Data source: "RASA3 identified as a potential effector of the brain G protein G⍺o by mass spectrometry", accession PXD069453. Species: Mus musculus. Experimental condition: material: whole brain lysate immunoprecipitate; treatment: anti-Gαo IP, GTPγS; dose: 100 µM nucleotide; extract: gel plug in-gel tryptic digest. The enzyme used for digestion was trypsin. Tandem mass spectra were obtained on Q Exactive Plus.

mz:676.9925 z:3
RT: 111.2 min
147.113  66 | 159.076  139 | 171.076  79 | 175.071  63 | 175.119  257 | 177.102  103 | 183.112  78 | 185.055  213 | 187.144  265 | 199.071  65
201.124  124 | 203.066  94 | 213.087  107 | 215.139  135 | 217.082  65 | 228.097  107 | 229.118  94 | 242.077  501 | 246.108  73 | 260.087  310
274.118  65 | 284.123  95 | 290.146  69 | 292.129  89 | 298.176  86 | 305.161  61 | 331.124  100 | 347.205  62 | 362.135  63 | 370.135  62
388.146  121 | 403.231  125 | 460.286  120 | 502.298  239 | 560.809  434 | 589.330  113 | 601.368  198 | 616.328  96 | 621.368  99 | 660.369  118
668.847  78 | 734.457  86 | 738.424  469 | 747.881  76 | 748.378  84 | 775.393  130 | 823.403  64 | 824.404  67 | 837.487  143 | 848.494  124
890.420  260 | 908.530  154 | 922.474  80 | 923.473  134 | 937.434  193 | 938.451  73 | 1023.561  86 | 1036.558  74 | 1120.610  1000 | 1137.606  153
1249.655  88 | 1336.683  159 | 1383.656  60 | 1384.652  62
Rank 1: DSGAGFSASEPDAVHVVLDR
Estimated probability: 0.99
Modifications: none; Precursor mass error: +0.4 ppm; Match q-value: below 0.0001; From protein: Glutamine amidotransferase-like class 1 domain-containing protein 1 (Gatd1, Q8BFQ8); Position in protein: 175-194; Taxon: Mus musculus; Order not fixed by the main ion series: D1-S2, S7-A8
Marked peaks: 159.076 -> int SA; 175.071 -> a2; 175.119 -> y1; 185.055 -> b2-H2O; 199.071 -> int SE-H2O; 201.124 -> int LD-CO; 203.066 -> b2; 213.087 -> int PD; 217.082 -> int SE; 228.097 -> int SAS-H2O; 229.118 -> int LD; 242.077 -> b3-H2O; 246.108 -> int SAS; 260.087 -> b3; 274.118 -> int GFS-H2O; 284.123 -> int PDA; 290.146 -> y2; 292.129 -> int GFS; 331.124 -> b4; 370.135 -> b5-H2O; 388.146 -> b5; 403.231 -> y3; 502.298 -> y4; 560.809 -> y10++; 601.368 -> y5; 616.328 -> y11-H2O++; 668.847 -> y12++; 738.424 -> y6; 747.881 -> y14++; 748.378 -> y14++ 13C; 837.487 -> y7; 908.530 -> y8; 1023.561 -> y9; 1120.610 -> y10; 1249.655 -> y11; 1336.683 -> y12